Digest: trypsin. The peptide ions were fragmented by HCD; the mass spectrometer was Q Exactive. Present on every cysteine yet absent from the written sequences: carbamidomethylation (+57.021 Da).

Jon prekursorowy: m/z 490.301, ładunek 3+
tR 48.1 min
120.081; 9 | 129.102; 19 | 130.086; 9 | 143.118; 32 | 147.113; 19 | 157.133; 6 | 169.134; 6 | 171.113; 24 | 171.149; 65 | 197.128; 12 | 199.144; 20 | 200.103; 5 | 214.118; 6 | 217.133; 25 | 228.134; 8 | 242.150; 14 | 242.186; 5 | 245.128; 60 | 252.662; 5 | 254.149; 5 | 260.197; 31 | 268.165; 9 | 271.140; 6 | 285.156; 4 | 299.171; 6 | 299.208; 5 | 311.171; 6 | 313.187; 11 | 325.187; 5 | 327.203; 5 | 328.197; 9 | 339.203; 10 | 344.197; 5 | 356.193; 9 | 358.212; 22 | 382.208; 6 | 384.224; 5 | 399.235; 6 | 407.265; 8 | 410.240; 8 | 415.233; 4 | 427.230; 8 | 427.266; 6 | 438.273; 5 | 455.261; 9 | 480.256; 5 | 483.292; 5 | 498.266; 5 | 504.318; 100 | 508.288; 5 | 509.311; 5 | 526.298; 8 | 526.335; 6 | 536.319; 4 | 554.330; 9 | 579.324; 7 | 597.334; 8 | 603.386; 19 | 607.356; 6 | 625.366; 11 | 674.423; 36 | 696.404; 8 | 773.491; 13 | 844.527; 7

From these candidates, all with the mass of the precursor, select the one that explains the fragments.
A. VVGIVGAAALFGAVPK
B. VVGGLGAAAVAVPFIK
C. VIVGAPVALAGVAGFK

B fits best. Matched b and y ions by option: 2 for A, 15 for B and 2 for C.

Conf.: confident, 99%
Assignments:
mz,ion
504.318,y(4)+
171.149,a(2)+
245.128,internal PF
674.423,y(6)+
143.118,internal GL-CO
260.197,y(2)+
217.133,internal PF-CO
171.113,internal GL
358.212,internal PFI
199.144,b(2)+
603.386,y(5)+
147.113,y(1)+
129.102,y(1)-H2O+
242.150,internal LGA
773.491,y(7)+
197.128,internal VP
313.187,b(4)+
625.366,b(8)+
554.330,b(7)+
120.081,F immonium
130.086,y(1)-NH3+
268.165,internal AVP
696.404,b(9)+
228.134,internal GGL
407.265,y(3)+
844.527,y(8)+
299.171,internal GLGA
271.140,internal GAAA
214.118,internal VGG
607.356,b(8)-H2O+
526.335,a(7)+
169.134,internal VP-CO
327.203,internal VGGL
252.662,y(4)++
483.292,b(6)+
200.103,internal GAA
344.197,internal VPF
242.186,y(2)-H2O+
285.156,internal GGLG
536.319,b(7)-H2O+
415.233,internal AVPF